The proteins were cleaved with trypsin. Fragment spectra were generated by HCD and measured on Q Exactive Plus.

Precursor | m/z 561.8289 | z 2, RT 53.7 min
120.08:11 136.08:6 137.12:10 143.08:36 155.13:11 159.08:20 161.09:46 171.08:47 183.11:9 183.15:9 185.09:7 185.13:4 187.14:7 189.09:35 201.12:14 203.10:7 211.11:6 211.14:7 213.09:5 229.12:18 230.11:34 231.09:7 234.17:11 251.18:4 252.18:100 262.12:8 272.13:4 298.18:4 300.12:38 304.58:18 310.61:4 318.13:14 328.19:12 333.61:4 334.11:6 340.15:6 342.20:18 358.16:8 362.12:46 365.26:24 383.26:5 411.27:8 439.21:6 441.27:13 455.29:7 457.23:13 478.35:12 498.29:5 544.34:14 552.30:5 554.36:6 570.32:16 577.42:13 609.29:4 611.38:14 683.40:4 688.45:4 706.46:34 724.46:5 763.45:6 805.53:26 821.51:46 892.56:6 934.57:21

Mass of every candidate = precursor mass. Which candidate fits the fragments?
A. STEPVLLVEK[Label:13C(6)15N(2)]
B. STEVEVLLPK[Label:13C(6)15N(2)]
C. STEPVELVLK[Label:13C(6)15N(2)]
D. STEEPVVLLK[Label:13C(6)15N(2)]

Answer: B (STEVEVLLPK[Label:13C(6)15N(2)]).

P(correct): 0.99
Matched peaks:
mz,ion
137.12,y1-18
155.13,y1
161.09,a2
171.08,b2-18
183.15,int(LP-28)
189.09,b2
201.12,int(EV-28)
211.11,int(EV-18)
211.14,int(LP)
229.12,int(EV)
234.17,y2-18
252.18,y2
300.12,b3-18
318.13,b3
328.19,int(VEV)
340.15,int(EVE-18)
342.20,int(EVL)
358.16,int(EVE)
365.26,y3
441.27,int(VEVL)
455.29,int(EVLL)
457.23,int(EVEV)
478.35,y4
577.42,y5
688.45,y6-18
706.46,y6
805.53,y7
934.57,y8